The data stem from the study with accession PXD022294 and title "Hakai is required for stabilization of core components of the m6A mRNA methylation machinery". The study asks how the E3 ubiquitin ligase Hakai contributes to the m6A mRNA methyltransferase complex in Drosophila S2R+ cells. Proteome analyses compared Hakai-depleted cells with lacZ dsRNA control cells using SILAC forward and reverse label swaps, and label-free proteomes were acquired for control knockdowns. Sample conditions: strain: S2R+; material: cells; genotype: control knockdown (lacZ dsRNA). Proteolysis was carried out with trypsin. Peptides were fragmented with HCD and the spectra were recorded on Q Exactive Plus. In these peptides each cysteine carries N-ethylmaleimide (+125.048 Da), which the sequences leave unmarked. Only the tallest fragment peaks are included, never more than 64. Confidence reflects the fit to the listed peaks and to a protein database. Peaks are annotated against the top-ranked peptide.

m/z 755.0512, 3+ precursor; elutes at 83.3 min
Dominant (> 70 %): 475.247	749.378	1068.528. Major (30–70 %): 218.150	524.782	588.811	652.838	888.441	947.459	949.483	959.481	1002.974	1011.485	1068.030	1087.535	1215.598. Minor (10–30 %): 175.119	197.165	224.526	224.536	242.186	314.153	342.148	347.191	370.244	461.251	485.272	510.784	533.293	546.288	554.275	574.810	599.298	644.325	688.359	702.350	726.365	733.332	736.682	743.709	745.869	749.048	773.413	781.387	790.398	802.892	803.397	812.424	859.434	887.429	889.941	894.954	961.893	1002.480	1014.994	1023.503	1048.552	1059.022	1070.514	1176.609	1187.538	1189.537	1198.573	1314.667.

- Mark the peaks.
  218.150  y(2) +AK
347.191  y(3) +E
475.247  y(4) +Q
546.288  y(5) +A
773.413  y(7) +NL
888.441  y(8) +D
959.481  y(9) +A
1087.535  y(10) +Q
1215.598  y(11) +Q
1314.667  y(12) +V
726.365  y(13)++ +H
790.398  y(14)++ +Q
889.941  y(16)++ +AQ
947.459  y(17)++ +D
1011.485  y(18)++ +Q
1068.030  y(19)++ +L
242.186  b(2) +KL
370.244  b(3) +Q
485.272  b(4) +D
812.424  b(7) +AQQ
949.483  b(8) +H
1048.552  b(9) +V
524.782  b(9)++
1176.609  b(10) +Q
588.811  b(10)++
652.838  b(11)++ +Q
688.359  b(12)++ +A
745.869  b(13)++ +D
802.892  b(14)++ +N
859.434  b(15)++ +L
894.954  b(16)++ +A
1023.503  b(18)++ +QE
1059.022  b(19)++ +A
1070.514  y(10)-NH3
1198.573  y(11)-NH3
599.298  y(11)-H2O++
781.387  y(14)-H2O++
1002.480  y(18)-H2O++
1002.974  y(18)-NH3++
644.325  b(11)-NH3++
1014.994  b(18)-NH3++
749.048  precursor-H2O+++
749.378  precursor-NH3+++
803.397  b(14)++ iso1
1068.528  y(19)++ iso1

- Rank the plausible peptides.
  KLQDAQQHVQQADNLAQEAK (almost certain)

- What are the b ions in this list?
  b2, b3, b4, b7, b8, b9, b10, b11, b12, b13, b14, b15, b16, b18 and b19.

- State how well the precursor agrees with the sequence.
  The error is -1.5 ppm, given a calculated m/z of 755.0524.

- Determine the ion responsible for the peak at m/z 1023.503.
  m/z 1023.503 is b(18)++: the first 18 residues (KLQDAQQHVQQADNLAQE), charge 2+.